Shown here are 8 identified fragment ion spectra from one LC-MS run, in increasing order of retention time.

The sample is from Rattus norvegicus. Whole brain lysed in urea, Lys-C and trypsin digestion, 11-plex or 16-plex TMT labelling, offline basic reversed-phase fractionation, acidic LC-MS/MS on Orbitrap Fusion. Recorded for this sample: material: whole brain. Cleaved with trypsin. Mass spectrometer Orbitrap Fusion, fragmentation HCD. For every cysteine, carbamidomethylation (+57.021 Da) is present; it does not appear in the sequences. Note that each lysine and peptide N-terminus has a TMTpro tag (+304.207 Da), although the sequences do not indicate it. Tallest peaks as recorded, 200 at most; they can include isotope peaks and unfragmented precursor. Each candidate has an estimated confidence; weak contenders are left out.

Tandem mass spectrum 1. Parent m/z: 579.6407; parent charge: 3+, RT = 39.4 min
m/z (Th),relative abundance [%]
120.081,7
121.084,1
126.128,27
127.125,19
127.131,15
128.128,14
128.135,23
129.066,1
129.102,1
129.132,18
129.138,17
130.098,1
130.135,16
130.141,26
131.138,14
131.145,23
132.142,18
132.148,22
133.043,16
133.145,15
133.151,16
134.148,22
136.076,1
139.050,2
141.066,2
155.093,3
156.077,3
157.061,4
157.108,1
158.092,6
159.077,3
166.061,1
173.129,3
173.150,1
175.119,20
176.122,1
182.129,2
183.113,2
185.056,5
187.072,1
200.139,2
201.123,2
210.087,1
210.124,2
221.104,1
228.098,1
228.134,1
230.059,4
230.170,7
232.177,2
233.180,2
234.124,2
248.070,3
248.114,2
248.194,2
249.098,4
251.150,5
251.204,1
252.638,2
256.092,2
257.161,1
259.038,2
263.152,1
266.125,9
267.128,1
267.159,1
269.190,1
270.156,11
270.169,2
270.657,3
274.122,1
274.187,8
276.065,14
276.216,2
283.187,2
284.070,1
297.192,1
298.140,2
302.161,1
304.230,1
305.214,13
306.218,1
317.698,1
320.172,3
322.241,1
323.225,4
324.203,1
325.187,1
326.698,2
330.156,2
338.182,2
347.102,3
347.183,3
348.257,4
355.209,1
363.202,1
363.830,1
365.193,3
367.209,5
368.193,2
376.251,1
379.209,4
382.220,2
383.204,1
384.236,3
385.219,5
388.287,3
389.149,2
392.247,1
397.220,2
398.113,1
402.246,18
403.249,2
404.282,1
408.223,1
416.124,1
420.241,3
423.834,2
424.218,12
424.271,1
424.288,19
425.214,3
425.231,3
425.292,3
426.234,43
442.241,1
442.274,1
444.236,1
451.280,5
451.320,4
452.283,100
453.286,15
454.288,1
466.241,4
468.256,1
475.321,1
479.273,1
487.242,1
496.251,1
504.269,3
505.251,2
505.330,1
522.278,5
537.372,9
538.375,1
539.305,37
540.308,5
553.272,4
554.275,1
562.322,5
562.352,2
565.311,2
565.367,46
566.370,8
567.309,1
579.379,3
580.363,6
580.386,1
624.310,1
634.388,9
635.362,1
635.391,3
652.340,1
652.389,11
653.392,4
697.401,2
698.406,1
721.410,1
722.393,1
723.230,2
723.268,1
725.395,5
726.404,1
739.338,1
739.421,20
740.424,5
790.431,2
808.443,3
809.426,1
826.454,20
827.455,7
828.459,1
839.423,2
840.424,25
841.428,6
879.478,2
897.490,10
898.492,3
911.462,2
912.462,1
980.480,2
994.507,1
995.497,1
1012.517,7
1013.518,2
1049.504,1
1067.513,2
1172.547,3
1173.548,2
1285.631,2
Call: FICDASSLHQVR
Estimated probability: 99%
Explained intensity: 78%; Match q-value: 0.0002; From protein: Translational activator of cytochrome c oxidase 1 (Taco1, B2RYT9)
Fragment matches: 120.081 F immonium, 121.084 F immonium 13C, 126.128 reporter ion, 127.125 reporter ion, 127.131 reporter ion, 128.128 reporter ion, 128.135 reporter ion, 129.132 reporter ion, 129.138 reporter ion, 130.135 reporter ion, 130.141 reporter ion, 131.138 reporter ion, 131.145 reporter ion, 132.142 reporter ion, 132.148 reporter ion, 133.043 C(cam) immonium, 133.145 reporter ion, 133.151 reporter ion, 134.148 reporter ion, 141.066 int. AS-H2O, 157.108 y1-H2O, 158.092 y1-NH3, 159.077 int. AS, 173.129 int. SL-CO, 175.119 y1, 176.122 y1 13C, 183.113 int. SL-H2O, 187.072 int. DA, 200.139 int. QV-CO, 201.123 int. SL, 228.134 int. QV, 248.070 int. CD-CO, 251.150 int. LH, 257.161 y2-NH3, 266.125 int. HQ, 267.128 int. HQ 13C, 270.156 y4 2+, 270.657 y4 2+ 13C, 274.122 int. IC, 274.187 y2, 276.065 int. CD, 305.214 whole tag, 306.218 whole tag 13C, 320.172 int. SLH-H2O, 326.698 y5 2+, 338.182 int. SLH, 347.102 int. CDA, 365.193 int. HQV, 379.209 int. LHQ, 384.236 y3-H2O, 385.219 y3-NH3, 389.149 int. ICD, 402.246 y3, 403.249 y3 13C, 424.288 a1, 425.214 int. SSLH, 425.292 a1 13C, 452.283 b1, 453.286 b1 13C, 454.288 b1 13C2, 466.241 int. SLHQ, 522.278 y4-NH3, 537.372 a2, 538.375 a2 13C, 539.305 y4, 540.308 y4 13C, 565.367 b2, 566.370 b2 13C, 635.362 y5-NH3, 652.389 y5, 653.392 y5 13C, 697.401 a3, 698.406 a3 13C, 721.410 y6-H2O, 722.393 y6-NH3, 725.395 b3, 726.404 b3 13C, 739.421 y6, 740.424 y6 13C, 808.443 y7-H2O, 809.426 y7-NH3, 826.454 y7, 827.455 y7 13C, 828.459 y7 13C2, 840.424 b4, 841.428 b4 13C, 879.478 y8-H2O, 897.490 y8, 898.492 y8 13C, 911.462 b5, 912.462 b5 13C, 980.480 b6-H2O, 994.507 y9-H2O, 995.497 y9-NH3, 1012.517 y9, 1013.518 y9 13C, 1067.513 b7-H2O, 1172.547 y10, 1173.548 y10 13C, 1285.631 y11

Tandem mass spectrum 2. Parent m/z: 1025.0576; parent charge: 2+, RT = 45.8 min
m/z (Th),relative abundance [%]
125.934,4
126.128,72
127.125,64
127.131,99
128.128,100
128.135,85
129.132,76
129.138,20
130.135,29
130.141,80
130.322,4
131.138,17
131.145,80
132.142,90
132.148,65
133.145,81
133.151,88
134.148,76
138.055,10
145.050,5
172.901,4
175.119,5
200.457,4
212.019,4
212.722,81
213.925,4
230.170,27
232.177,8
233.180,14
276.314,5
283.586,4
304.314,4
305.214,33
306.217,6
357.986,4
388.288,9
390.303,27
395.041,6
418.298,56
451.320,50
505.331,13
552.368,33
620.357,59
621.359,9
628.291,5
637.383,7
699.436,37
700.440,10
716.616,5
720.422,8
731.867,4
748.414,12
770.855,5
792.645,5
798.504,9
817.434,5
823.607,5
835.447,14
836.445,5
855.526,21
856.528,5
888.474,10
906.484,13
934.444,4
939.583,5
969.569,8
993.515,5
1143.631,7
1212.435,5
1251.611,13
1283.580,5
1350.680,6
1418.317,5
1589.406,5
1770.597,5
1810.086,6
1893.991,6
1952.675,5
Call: LSDQSASSNGVFTK
Estimated probability: 99%
Explained intensity: 85%; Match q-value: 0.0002
Fragment matches: 126.128 reporter ion, 127.125 reporter ion, 127.131 reporter ion, 128.128 reporter ion, 128.135 reporter ion, 129.132 reporter ion, 129.138 reporter ion, 130.135 reporter ion, 130.141 reporter ion, 131.138 reporter ion, 131.145 reporter ion, 132.142 reporter ion, 132.148 reporter ion, 133.145 reporter ion, 133.151 reporter ion, 134.148 reporter ion, 305.214 whole tag, 306.217 whole tag 13C, 390.303 a1, 418.298 b1, 451.320 y1, 505.331 b2, 552.368 y2, 620.357 b3, 621.359 b3 13C, 699.436 y3, 700.440 y3 13C, 720.422 a4, 748.414 b4, 798.504 y4, 817.434 b5-H2O, 835.447 b5, 836.445 b5 13C, 855.526 y5, 856.528 y5 13C, 888.474 b6-H2O, 906.484 b6, 969.569 y6, 993.515 b7, 1143.631 y8, 1251.611 b10, 1350.680 b11

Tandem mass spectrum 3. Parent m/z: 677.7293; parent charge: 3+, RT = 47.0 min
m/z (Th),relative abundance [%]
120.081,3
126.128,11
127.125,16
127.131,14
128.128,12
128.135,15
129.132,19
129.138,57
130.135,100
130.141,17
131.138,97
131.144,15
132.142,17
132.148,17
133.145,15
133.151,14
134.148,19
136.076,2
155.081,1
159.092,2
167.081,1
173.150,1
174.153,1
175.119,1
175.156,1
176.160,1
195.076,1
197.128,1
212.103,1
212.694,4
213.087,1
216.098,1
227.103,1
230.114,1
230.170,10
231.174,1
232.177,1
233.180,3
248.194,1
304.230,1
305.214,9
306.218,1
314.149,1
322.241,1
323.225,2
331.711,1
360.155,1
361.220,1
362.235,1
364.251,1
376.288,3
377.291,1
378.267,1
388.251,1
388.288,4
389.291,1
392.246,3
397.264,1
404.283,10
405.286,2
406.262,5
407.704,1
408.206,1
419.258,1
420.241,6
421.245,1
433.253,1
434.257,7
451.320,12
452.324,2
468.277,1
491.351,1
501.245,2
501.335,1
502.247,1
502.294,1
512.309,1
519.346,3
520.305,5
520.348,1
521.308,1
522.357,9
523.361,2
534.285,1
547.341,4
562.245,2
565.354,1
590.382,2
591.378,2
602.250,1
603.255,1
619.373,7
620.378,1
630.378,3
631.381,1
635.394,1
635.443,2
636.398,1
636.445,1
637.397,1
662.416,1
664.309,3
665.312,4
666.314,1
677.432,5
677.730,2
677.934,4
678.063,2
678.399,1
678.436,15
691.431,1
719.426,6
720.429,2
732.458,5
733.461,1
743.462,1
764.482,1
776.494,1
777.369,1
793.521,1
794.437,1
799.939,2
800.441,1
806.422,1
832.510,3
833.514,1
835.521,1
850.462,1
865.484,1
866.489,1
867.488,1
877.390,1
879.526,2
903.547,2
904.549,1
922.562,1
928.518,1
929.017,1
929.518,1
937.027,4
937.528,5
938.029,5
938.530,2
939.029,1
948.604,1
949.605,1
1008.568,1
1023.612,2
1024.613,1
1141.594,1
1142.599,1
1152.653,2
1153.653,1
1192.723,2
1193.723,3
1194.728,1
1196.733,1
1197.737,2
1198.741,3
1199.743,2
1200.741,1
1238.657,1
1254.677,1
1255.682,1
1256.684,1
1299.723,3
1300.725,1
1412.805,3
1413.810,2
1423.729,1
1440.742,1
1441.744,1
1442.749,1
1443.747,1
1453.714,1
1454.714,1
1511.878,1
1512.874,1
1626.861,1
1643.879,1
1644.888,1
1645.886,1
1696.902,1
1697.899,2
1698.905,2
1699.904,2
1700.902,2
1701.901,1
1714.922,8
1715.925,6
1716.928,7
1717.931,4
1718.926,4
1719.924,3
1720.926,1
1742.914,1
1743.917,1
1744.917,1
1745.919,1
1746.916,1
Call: SQVLFETEVSRK
Estimated probability: 99%
Explained intensity: 65%; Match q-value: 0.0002; From protein: Heat shock 70 kDa protein 13 (Hspa13, O35162)
Fragment matches: 120.081 F immonium, 126.128 reporter ion, 127.125 reporter ion, 127.131 reporter ion, 128.128 reporter ion, 128.135 reporter ion, 129.132 reporter ion, 129.138 reporter ion, 130.135 reporter ion, 130.141 reporter ion, 131.138 reporter ion, 131.144 reporter ion, 132.142 reporter ion, 132.148 reporter ion, 133.145 reporter ion, 133.151 reporter ion, 134.148 reporter ion, 305.214 whole tag, 306.218 whole tag 13C, 364.251 a1, 392.246 b1, 397.264 y4 2+, 451.320 y1, 452.324 y1 13C, 502.294 b2-H2O, 512.309 y6 2+, 520.305 b2, 521.308 b2 13C, 619.373 b3, 620.378 b3 13C, 677.730 precursor 3+, 678.063 precursor 3+ 13C, 678.399 precursor 3+ 13C2, 732.458 b4, 733.461 b4 13C, 776.494 y4-NH3, 793.521 y4, 879.526 b5, 922.562 y5, 1008.568 b6, 1023.612 y6, 1024.613 y6 13C, 1152.653 y7, 1153.653 y7 13C, 1238.657 b8, 1299.723 y8, 1300.725 y8 13C, 1412.805 y9, 1413.810 y9 13C, 1511.878 y10, 1512.874 y10 13C

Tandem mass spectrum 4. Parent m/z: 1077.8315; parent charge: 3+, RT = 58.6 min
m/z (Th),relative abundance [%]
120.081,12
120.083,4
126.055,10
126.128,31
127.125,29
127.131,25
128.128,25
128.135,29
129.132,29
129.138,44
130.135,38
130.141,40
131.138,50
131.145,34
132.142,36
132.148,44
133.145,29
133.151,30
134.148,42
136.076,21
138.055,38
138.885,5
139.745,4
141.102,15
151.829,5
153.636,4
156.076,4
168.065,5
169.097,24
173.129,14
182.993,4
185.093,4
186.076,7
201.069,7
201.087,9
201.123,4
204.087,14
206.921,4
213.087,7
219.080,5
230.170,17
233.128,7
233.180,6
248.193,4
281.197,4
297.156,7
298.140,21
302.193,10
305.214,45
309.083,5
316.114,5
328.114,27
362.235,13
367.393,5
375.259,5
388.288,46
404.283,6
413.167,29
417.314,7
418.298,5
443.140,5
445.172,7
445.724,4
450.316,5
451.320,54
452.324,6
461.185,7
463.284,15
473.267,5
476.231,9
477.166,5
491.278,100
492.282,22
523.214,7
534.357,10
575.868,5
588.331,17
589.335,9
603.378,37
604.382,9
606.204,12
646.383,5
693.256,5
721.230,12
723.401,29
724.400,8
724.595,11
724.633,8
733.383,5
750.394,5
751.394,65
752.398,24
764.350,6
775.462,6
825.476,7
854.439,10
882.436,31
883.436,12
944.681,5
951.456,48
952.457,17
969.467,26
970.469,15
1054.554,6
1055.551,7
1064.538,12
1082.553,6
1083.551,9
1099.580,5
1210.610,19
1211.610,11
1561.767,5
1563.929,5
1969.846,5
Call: GEPYMSIQPAEDPDDYDDGFSM[Oxidation]K
Estimated probability: 90%
Explained intensity: 73%; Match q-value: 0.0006
Fragment matches: 120.081 F immonium, 126.128 reporter ion, 127.125 reporter ion, 127.131 reporter ion, 128.128 reporter ion, 128.135 reporter ion, 129.132 reporter ion, 129.138 reporter ion, 130.135 reporter ion, 130.141 reporter ion, 131.138 reporter ion, 131.145 reporter ion, 132.142 reporter ion, 132.148 reporter ion, 133.145 reporter ion, 133.151 reporter ion, 134.148 reporter ion, 136.076 Y immonium, 297.156 int. QPA, 298.140 int. PAE, 305.214 whole tag, 316.114 int. AED, 328.114 int. DPD, 362.235 b1, 413.167 int. PAED, 443.140 int. DPDD, 451.320 y1, 452.324 y1 13C, 463.284 a2, 473.267 b2-H2O, 491.278 b2, 492.282 b2 13C, 534.357 y2-CH4SO, 588.331 b3, 589.335 b3 13C, 606.204 int. PDDYD, 721.230 int. PDDYDD, 723.401 a4, 724.400 a4 13C, 733.383 b4-H2O, 751.394 b4, 752.398 b4 13C, 825.476 y5-CH4SO, 854.439 a5, 882.436 b5, 883.436 b5 13C, 951.456 b6-H2O, 952.457 b6-H2O 13C, 969.467 b6, 970.469 b6 13C, 1054.554 a7, 1055.551 a7 13C, 1064.538 b7-H2O, 1082.553 b7, 1210.610 b8, 1211.610 b8 13C

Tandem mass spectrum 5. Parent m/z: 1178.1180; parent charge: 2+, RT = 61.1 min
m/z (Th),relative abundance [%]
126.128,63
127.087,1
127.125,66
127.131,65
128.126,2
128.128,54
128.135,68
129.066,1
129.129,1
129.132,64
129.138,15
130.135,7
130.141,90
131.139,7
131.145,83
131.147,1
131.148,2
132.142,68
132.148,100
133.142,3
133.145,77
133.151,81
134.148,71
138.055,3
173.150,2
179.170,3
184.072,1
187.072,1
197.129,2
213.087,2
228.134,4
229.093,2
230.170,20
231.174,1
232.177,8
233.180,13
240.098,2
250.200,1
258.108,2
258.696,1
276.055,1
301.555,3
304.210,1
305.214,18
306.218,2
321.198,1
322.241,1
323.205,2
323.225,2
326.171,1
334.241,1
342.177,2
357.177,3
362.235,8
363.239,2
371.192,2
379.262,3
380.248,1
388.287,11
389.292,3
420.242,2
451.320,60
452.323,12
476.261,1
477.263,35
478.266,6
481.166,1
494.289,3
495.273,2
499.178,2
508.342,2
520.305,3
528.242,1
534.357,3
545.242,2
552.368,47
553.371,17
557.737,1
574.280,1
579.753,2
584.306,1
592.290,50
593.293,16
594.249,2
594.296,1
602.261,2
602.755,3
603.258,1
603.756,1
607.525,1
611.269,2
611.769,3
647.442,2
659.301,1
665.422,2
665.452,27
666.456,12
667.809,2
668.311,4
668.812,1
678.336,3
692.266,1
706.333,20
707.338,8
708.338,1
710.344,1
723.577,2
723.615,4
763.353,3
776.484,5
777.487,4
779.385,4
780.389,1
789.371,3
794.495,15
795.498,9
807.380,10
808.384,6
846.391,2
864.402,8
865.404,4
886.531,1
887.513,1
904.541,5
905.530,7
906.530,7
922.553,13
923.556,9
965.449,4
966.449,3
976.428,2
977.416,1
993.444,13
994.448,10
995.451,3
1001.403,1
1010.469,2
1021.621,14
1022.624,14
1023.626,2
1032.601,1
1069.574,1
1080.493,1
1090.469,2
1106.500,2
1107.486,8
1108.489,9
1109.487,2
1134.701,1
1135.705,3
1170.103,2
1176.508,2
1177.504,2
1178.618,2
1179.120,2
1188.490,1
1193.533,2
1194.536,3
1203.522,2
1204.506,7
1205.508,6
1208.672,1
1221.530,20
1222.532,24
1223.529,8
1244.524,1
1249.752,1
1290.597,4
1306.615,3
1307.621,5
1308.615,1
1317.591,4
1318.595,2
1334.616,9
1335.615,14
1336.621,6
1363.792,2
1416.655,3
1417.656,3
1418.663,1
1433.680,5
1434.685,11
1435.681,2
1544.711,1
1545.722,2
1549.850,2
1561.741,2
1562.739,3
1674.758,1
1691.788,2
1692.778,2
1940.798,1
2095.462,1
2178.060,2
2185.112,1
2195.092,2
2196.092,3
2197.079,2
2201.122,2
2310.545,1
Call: GDDNTGENNIVQELTK
Estimated probability: 99%
Explained intensity: 88%; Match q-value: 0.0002; From protein: ArfGAP with SH3 domain, ankyrin repeat and PH domain 2 (Asap2, A0A8I6GLF1)
Fragment matches: 126.128 reporter ion, 127.125 reporter ion, 127.131 reporter ion, 128.126 reporter ion, 128.128 reporter ion, 128.135 reporter ion, 129.129 reporter ion, 129.132 reporter ion, 129.138 reporter ion, 130.135 reporter ion, 130.141 reporter ion, 131.139 reporter ion, 131.145 reporter ion, 131.147 reporter ion, 131.148 reporter ion, 132.142 reporter ion, 132.148 reporter ion, 133.142 reporter ion, 133.145 reporter ion, 133.151 reporter ion, 134.148 reporter ion, 187.072 int. GE, 228.134 int. NI, 229.093 int. NN, 240.098 int. QE-H2O, 258.108 int. QE, 305.214 whole tag, 306.218 whole tag 13C, 334.241 a1, 342.177 int. NNI, 357.177 int. VQE, 362.235 b1, 363.239 b1 13C, 371.192 int. QEL, 451.320 y1, 452.323 y1 13C, 477.263 b2, 478.266 b2 13C, 534.357 y2-H2O, 552.368 y2, 553.371 y2 13C, 574.280 b3-H2O, 592.290 b3, 593.293 b3 13C, 594.296 b3 13C2, 647.442 y3-H2O, 665.452 y3, 666.456 y3 13C, 678.336 a4, 706.333 b4, 707.338 b4 13C, 708.338 b4 13C2, 776.484 y4-H2O, 777.487 y4-H2O 13C, 779.385 a5, 780.389 a5 13C, 789.371 b5-H2O, 794.495 y4, 795.498 y4 13C, 807.380 b5, 808.384 b5 13C, 846.391 b6-H2O, 864.402 b6, 865.404 b6 13C, 904.541 y5-H2O, 905.530 y5-NH3, 906.530 y5-NH3 13C, 922.553 y5, 923.556 y5 13C, 965.449 a7, 966.449 a7 13C, 993.444 b7, 994.448 b7 13C, 995.451 b7 13C2, 1021.621 y6, 1022.624 y6 13C, 1023.626 y6 13C2, 1090.469 b8-NH3, 1107.486 b8, 1108.489 b8 13C, 1109.487 b8 13C2, 1134.701 y7, 1193.533 a9, 1194.536 a9 13C, 1203.522 b9-H2O, 1204.506 b9-NH3, 1205.508 b9-NH3 13C, 1221.530 b9, 1222.532 b9 13C, 1223.529 b9 13C2, 1306.615 a10, 1317.591 b10-NH3, 1318.595 b10-NH3 13C, 1334.616 b10, 1335.615 b10 13C, 1336.621 b10 13C2, 1416.655 b11-NH3, 1417.656 b11-NH3 13C, 1418.663 b11-NH3 13C2, 1433.680 b11, 1544.711 b12-NH3, 1545.722 b12-NH3 13C, 1561.741 b12, 1562.739 b12 13C

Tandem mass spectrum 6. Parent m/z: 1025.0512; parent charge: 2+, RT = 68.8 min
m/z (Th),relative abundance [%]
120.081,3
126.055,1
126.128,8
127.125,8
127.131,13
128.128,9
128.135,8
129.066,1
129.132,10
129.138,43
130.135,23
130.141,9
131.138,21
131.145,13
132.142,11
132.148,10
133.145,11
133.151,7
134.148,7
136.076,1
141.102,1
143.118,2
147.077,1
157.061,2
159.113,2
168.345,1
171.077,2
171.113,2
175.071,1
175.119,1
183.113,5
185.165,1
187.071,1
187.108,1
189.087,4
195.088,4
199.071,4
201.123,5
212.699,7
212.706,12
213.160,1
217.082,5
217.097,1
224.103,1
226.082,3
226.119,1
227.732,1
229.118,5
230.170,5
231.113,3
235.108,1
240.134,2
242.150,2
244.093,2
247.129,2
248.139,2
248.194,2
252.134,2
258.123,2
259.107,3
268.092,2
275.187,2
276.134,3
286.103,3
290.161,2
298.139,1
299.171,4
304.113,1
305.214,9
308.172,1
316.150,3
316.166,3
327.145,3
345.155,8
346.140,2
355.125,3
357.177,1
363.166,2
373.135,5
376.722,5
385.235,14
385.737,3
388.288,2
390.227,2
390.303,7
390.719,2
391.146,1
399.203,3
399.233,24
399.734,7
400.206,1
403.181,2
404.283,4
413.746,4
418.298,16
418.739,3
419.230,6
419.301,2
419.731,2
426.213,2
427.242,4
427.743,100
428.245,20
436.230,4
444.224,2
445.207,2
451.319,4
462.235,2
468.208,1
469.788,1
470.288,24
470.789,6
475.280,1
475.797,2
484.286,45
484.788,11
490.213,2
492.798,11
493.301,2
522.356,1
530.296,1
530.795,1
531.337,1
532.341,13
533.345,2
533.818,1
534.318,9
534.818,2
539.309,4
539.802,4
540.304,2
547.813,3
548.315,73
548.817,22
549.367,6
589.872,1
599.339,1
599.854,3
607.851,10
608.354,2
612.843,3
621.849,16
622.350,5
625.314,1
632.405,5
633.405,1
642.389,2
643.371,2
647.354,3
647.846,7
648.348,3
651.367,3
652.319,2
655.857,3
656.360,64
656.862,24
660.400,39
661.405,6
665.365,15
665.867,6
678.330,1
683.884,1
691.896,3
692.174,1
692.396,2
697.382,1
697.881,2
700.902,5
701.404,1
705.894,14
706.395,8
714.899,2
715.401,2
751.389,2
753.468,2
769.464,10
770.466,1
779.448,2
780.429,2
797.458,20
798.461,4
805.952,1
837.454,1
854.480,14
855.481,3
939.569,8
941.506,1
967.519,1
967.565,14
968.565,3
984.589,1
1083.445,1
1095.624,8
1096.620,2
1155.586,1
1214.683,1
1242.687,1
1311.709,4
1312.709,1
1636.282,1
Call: LNQHGIQFSVISSSEV
Estimated probability: 99%
Explained intensity: 48%; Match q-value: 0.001; From protein: Saccharopine dehydrogenase-like oxidoreductase (Sccpdh, Q6AY30)
Fragment matches: 120.081 F immonium, 126.128 reporter ion, 127.125 reporter ion, 127.131 reporter ion, 128.128 reporter ion, 128.135 reporter ion, 129.132 reporter ion, 129.138 reporter ion, 130.135 reporter ion, 130.141 reporter ion, 131.138 reporter ion, 131.145 reporter ion, 132.142 reporter ion, 132.148 reporter ion, 133.145 reporter ion, 133.151 reporter ion, 134.148 reporter ion, 229.118 y2-H2O, 247.129 y2, 286.103 int. SSE-H2O, 299.171 int. GIQ, 304.113 int. SSE, 305.214 whole tag, 308.172 int. HGI, 316.150 y3-H2O, 345.155 int. QFS-H2O, 363.166 int. QFS, 390.303 a1, 391.146 int. SSSE, 403.181 y4-H2O, 418.298 b1, 419.301 b1 13C, 436.230 int. QHGI, 462.235 int. QFSV, 490.213 y5-H2O, 532.341 b2, 533.345 b2 13C, 612.843 b8-H2O 2+, 621.849 b8 2+, 622.350 b8 2+ 13C, 632.405 a3, 633.405 a3 13C, 642.389 b3-H2O, 643.371 b3-NH3, 656.360 b9-H2O 2+, 656.862 b9-H2O 2+ 13C, 660.400 b3, 661.405 b3 13C, 665.365 b9 2+, 665.867 b9 2+ 13C, 705.894 b10-H2O 2+, 706.395 b10-H2O 2+ 13C, 714.899 b10 2+, 715.401 b10 2+ 13C, 769.464 a4, 770.466 a4 13C, 779.448 b4-H2O, 780.429 b4-NH3, 797.458 b4, 798.461 b4 13C, 805.952 b12-H2O 2+, 837.454 b5-NH3, 854.480 b5, 855.481 b5 13C, 939.569 a6, 967.565 b6, 968.565 b6 13C, 1095.624 b7, 1096.620 b7 13C, 1242.687 b8, 1311.709 b9-H2O, 1312.709 b9-H2O 13C

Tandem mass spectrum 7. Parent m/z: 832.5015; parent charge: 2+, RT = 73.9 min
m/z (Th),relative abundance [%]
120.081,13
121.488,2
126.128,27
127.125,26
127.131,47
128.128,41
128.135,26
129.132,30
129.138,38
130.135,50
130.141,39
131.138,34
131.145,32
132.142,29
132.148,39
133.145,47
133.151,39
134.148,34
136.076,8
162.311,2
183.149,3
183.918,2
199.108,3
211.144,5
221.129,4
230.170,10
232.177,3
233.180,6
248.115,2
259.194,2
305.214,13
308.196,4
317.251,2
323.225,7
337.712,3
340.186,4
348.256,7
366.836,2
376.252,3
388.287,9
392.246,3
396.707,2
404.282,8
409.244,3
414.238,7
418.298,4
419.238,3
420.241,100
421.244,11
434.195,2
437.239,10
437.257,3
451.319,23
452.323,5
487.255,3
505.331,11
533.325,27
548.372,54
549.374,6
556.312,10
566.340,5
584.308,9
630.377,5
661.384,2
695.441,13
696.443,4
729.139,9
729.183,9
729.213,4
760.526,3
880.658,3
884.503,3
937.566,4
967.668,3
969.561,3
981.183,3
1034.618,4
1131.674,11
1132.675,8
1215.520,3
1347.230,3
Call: DIPPLEFPK
Estimated probability: 99%
Explained intensity: 85%; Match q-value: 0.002; From protein: Bromodomain PHD finger transcription factor (Bptf, A0A8I5ZVH2)
Fragment matches: 120.081 F immonium, 126.128 reporter ion, 127.125 reporter ion, 127.131 reporter ion, 128.128 reporter ion, 128.135 reporter ion, 129.132 reporter ion, 129.138 reporter ion, 130.135 reporter ion, 130.141 reporter ion, 131.138 reporter ion, 131.145 reporter ion, 132.142 reporter ion, 132.148 reporter ion, 133.145 reporter ion, 133.151 reporter ion, 134.148 reporter ion, 183.149 int. IP-CO, 211.144 int. IP, 305.214 whole tag, 308.196 int. IPP, 340.186 int. PLE, 392.246 a1, 420.241 b1, 421.244 b1 13C, 437.239 int. PPLE, 451.319 y1, 452.323 y1 13C, 487.255 int. PLEF, 505.331 a2, 533.325 b2, 548.372 y2, 549.374 y2 13C, 566.340 y7 2+, 584.308 int. PPLEF, 630.377 b3, 695.441 y3, 696.443 y3 13C, 937.566 y5, 969.561 b6, 1034.618 y6, 1131.674 y7, 1132.675 y7 13C

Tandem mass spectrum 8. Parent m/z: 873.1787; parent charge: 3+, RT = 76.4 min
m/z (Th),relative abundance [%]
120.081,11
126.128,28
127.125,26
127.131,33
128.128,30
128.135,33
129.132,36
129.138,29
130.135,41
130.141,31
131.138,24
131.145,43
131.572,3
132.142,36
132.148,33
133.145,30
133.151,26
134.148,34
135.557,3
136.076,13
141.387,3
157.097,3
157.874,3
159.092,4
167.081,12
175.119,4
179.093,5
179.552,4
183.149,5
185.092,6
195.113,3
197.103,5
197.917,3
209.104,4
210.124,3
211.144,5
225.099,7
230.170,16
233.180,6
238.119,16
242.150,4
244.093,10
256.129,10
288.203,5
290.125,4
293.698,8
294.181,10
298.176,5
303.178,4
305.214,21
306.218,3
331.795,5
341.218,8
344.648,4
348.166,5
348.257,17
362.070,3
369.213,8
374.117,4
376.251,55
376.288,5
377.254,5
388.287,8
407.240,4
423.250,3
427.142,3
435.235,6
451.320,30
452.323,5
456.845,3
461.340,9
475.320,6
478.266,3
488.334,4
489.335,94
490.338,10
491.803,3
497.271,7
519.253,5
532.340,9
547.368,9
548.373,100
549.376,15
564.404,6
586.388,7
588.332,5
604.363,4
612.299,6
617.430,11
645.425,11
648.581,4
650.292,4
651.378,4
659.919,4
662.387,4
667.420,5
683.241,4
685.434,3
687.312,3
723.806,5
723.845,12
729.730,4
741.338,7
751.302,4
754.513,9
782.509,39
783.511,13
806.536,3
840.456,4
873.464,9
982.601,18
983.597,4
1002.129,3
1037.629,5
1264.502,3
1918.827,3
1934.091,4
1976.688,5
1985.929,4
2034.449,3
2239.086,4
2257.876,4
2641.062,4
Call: ALPPVPSAIQDEIPLSHPK
Estimated probability: 99%
Explained intensity: 77%; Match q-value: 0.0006; From protein: Transmembrane protein 237 (Tmem237, A0ABK0L348)
Fragment matches: 126.128 reporter ion, 127.125 reporter ion, 127.131 reporter ion, 128.128 reporter ion, 128.135 reporter ion, 129.132 reporter ion, 129.138 reporter ion, 130.135 reporter ion, 130.141 reporter ion, 131.138 reporter ion, 131.145 reporter ion, 132.142 reporter ion, 132.148 reporter ion, 133.145 reporter ion, 133.151 reporter ion, 134.148 reporter ion, 157.097 int. PS-CO, 167.081 int. PS-H2O, 183.149 int. LP-CO, 185.092 int. PS, 195.113 int. PP, 197.103 int. SH-CO, 211.144 int. LP, 225.099 int. SH, 238.119 int. PSA-H2O, 242.150 int. IQ, 244.093 int. QD, 256.129 int. PSA, 294.181 int. PPV, 298.176 int. PLS, 305.214 whole tag, 306.218 whole tag 13C, 348.257 a1, 369.213 int. PSAI, 376.251 b1, 377.254 b1 13C, 435.235 int. PLSH, 451.320 y1, 452.323 y1 13C, 461.340 a2, 478.266 int. PPVPS, 489.335 b2, 490.338 b2 13C, 491.803 y6 2+, 497.271 int. PSAIQ, 548.373 y2, 549.376 y2 13C, 586.388 b3, 612.299 int. PSAIQD, 667.420 y3-H2O, 685.434 y3, 754.513 a5, 782.509 b5, 783.511 b5 13C, 982.601 y6, 983.597 y6 13C, 1037.629 b8